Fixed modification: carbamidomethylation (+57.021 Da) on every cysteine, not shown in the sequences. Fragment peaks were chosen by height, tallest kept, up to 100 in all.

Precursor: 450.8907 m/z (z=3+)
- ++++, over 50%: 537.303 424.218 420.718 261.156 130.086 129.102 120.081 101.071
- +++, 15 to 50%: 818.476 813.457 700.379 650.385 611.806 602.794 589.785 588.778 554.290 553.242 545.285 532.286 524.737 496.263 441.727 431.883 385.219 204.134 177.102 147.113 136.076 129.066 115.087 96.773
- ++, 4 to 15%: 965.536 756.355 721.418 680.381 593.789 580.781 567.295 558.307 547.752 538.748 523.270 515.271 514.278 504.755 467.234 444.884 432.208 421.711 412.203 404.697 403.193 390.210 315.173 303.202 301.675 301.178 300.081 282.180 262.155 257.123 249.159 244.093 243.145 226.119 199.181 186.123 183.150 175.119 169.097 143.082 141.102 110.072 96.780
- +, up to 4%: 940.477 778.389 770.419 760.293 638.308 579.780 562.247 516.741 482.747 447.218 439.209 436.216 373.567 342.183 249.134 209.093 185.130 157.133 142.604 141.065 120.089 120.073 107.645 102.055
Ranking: unknown
Measured neutral mass: 1349.650 Da

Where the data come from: Organisms in this study: Escherichia coli and Bacillus subtilis subsp. subtilis 6051-HGW. The protease used was trypsin. For these measurements the instrument was Q Exactive Plus and fragmentation was done by HCD.